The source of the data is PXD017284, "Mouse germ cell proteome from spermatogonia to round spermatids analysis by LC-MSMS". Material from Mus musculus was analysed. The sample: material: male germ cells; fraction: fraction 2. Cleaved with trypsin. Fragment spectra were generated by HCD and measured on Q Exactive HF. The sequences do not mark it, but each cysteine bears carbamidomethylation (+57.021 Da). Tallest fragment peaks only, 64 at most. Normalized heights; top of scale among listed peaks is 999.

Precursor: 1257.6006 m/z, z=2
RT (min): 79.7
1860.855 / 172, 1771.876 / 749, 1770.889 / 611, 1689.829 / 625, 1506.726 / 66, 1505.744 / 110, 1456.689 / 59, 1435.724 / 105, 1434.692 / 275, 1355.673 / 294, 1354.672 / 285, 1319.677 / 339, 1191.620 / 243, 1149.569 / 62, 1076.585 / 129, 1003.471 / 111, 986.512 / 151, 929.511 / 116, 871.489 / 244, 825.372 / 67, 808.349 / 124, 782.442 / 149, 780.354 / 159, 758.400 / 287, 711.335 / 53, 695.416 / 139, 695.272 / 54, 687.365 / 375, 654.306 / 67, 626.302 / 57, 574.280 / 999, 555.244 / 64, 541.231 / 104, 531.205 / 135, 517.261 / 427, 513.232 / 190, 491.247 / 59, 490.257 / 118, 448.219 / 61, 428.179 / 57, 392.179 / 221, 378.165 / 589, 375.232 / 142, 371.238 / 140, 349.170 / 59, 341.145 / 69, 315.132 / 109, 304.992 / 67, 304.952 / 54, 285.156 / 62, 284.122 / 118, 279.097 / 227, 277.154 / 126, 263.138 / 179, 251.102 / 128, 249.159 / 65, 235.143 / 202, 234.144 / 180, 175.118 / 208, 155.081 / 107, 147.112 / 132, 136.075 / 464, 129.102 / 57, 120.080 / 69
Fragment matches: y1-H2O+ 129.10; Y immonium 136.08; y1+ 147.11; GP internal 155.08; y2+ 234.14; a2+ 235.14; YL-CO internal 249.16; DY-CO internal 251.10; b2+ 263.14; YL internal 277.15; DY internal 279.10; PAD internal 284.12; LGN internal 285.16; GPAD internal 341.15; y3+ 349.17; b3+ 378.17; DYL internal 392.18; PSAN(deam)G internal 428.18; YLGN internal 448.22; VDYL internal 491.25; a4+ 513.23; y5+ 517.26; b4+ 541.23; y6+ 574.28; b5+ 654.31; y7+ 687.37; b6+ 711.34; y8+ 758.40; b7-NH3+ 808.35; b7+ 825.37; y9+ 871.49; y10+ 986.51; y11+ 1149.57; y13+ 1319.68; y14+ 1434.69; y15+ 1505.74; y17+ 1689.83
Ranking: {"YVDYLGNPSAN(deam)GLYDLALGPADSK": "firm, 99%"}
PTMs: deamidation on N11
Elemental formula: C113H168N26O39
Monoisotopic mass: 2513.1962 Da
Residues whose order the peaks leave open: Y1-V2, P8-S9, G12-L13, P20-A21